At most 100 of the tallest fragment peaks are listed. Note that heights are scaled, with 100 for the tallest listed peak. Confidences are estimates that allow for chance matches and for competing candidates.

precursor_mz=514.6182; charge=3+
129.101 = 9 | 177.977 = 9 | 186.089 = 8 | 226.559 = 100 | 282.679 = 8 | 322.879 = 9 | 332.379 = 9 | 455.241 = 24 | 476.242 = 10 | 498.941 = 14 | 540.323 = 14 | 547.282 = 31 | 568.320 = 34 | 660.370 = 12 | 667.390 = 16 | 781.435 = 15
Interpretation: RPNSIVNTLANSQK
Confidence: almost certain
PTMs: none; Formula: C64H112N22O22; Theoretical neutral mass: 1540.8322 Da; Matched intensity: 54%; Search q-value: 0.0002; From protein: Endo-beta-N-acetylglucosaminidase D (SAMN02745226_01500, A0A1M7T3B2); Position in protein: 273-286; Organism: Fervidobacterium gondwanense; Measured neutral mass: 1540.833 Da; Order not shown by the fragments: R1-S4, N11-K14
Ions assigned: 129.101 = y1-H2O; 186.089 = internal AN; 455.241 = b4; 476.242 = y4; 540.323 = a5; 547.282 = y5; 568.320 = b5; 660.370 = y6; 667.390 = b6; 781.435 = b7

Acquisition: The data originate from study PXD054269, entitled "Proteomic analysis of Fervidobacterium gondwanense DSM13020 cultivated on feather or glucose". The sample was obtained from Fervidobacterium gondwanense DSM 13020. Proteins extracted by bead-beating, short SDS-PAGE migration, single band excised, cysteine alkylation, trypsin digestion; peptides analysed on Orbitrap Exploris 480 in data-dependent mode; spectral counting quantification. Conditions of this sample: strain: DSM 13020; genome: CP126501. Enzymatic digestion was performed using trypsin. MS/MS acquired on Orbitrap Exploris 480.